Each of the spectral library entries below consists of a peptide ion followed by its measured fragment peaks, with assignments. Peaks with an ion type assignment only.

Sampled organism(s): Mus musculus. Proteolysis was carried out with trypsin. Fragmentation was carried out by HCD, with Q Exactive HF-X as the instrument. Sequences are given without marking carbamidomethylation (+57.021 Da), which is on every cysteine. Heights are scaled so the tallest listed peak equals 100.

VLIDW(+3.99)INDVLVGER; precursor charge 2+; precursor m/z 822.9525
- 185.165;37.7 <a2>
- 213.160;100.0 <b2>
- 287.136;38.8 <y2-NH3>
- 361.184;41.7 <y3>
- 460.250;26.4 <y4>
- 573.336;24.4 <y5>
- 672.411;24.1 <y6>
- 901.475;83.5 <y8>
- 1014.550;57.5 <y9>
- 1204.640;24.6 <y10>
- 1319.649;52.3 <y11>
- 1323.723;40.6 <b12-H2O>
- 1341.730;43.5 <b12>
Estimated confidence: 0.90

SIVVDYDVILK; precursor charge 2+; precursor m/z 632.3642
- 129.103;62.5 <y1-H2O>
- 130.086;13.0 <y1-NH3>
- 136.076;13.0 <immonium Y>
- 147.113;20.0 <y1>
- 173.129;100.0 <a2>
- 201.123;71.3 <b2>
- 260.198;8.5 <y2>
- 300.192;21.3 <b3>
- 493.195;12.9 <int(VDYD)>
- 750.439;11.7 <y6>
- 865.465;39.8 <y7>
- 964.533;35.1 <y8>
- 1063.607;26.0 <y9>
Estimated confidence: 0.99